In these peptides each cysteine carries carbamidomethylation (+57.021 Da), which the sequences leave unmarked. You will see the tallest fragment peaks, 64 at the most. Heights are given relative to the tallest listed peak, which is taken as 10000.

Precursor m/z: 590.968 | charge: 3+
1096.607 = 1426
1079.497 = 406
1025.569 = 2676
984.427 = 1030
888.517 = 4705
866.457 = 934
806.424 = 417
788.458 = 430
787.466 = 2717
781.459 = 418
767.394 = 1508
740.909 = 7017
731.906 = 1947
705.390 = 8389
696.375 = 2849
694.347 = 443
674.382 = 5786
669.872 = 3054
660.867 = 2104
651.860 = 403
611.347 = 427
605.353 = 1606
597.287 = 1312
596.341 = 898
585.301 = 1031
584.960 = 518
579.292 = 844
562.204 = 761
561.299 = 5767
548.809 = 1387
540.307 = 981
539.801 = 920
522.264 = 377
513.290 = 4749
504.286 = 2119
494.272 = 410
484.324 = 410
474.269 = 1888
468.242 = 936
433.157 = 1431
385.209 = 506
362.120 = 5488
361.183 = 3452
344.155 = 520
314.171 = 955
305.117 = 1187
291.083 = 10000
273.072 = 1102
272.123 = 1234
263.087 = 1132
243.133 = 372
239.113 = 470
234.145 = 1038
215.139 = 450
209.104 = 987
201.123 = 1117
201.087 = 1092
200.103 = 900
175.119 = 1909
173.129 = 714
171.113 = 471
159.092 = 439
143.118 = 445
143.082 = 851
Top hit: [Formyl]-MMAAELAHTLLSLGER
Estimated confidence: more likely than not, 80%
Assignments: 143.082 AA internal, 143.118 LG-CO internal, 171.113 LG internal, 173.129 LS-CO internal, 175.119 y1+, 201.087 AE internal, 201.123 LS internal, 209.104 AH internal, 215.139 TL internal, 239.113 HT internal, 243.133 EL internal, 263.087 a2+, 272.123 AAE internal, 273.072 b2-H2O+, 291.083 b2+, 314.171 AEL internal, 344.155 y3-NH3+, 361.183 y3+, 362.120 b3+, 385.209 AAEL internal, 433.157 b4+, 474.269 y4+, 494.272 y14+++, 504.286 y9-H2O++, 513.290 y9++, 539.801 y10-H2O++, 540.307 y10-H2O++ 13C, 548.809 y10++, 561.299 y5+, 562.204 b5+, 584.960 p-H2O+++, 596.341 y11-H2O++, 605.353 y11++, 660.867 y12-H2O++, 669.872 y12++, 674.382 y6+, 705.390 y13++, 731.906 y14-H2O++, 740.909 y14++, 787.466 y7+, 806.424 y15++, 888.517 y8+, 984.427 b9+, 1025.569 y9+, 1079.497 b10-H2O+, 1096.607 y10+

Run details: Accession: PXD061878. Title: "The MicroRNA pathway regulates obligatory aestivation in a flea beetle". The sample was taken from Psylliodes chrysocephalus. The sample: material: whole body, adult females (pool of 4). Digestion was done with trypsin. Instrument: Q Exactive (fragmentation by HCD).